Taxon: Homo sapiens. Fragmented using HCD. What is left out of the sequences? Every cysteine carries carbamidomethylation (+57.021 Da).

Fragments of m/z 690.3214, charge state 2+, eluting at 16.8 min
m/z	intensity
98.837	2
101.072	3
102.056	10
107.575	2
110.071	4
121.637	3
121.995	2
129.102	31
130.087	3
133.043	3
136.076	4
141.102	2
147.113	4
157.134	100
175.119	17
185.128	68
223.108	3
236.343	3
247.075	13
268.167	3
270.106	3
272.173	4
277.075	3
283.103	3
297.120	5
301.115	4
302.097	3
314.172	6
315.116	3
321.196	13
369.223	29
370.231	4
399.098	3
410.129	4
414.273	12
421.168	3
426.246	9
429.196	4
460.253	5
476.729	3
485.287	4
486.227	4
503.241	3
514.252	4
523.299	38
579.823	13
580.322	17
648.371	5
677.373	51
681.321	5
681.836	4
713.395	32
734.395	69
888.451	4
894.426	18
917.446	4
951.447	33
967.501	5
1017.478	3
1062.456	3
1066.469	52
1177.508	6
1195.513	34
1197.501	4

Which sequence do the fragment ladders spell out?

The uncharged mass of the precursor at m/z 690.3214 (2+) is 1378.628 Da.

y series, read from the C-terminus, beginning at water plus a proton (19.018):
y1 175.119: +156.101 = R
y2 272.173: +97.054 = P
y3 369.223: +97.050 = P
y4 426.246: +57.023 = G
y5 523.299: +97.053 = P
y6 580.322: +57.023 = G
y7 677.373: +97.051 = P
y8 734.395: +57.022 = G
y9 894.426: +160.031 = C(+57.02)
y10 951.447: +57.021 = G
y11 1066.469: +115.022 = D
y12 1195.513: +129.044 = E
Gap between the last y ion and the whole peptide (MH+): 184.12 = a gap that could be A + L/I

Series: b; read from: N-terminus; start: a proton (1.007):
b2 185.128: +184.121 = a gap that could be A + L/I
b3 314.172: +129.044 = E
b4 429.196: +115.024 = D

So far the sequence reads [184.121 Da]EDGCGPGPGPPR, with masses in place of the unread parts.

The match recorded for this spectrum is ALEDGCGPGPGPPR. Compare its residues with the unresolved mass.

184.121 Da is AL, whose residues add up to 184.121.
Its calculated mass is 1378.630 Da, and the precursor gives 1378.628.

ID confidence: confident
Peak labels: 175.12 (y1), 272.17 (y2), 369.22 (y3), 426.25 (y4), 523.30 (y5), 580.32 (y6), 677.37 (y7), 734.40 (y8), 894.43 (y9), 951.45 (y10), 1066.47 (y11), 1195.51 (y12), 185.13 (b2), 314.17 (b3), 429.20 (b4), 1177.51 (y12-H2O), 157.13 (a2), 681.32 (prec-H2O^2+), 302.10 (internal-EDG), 102.06 (Imm-E), 133.04 (Imm-C(cam))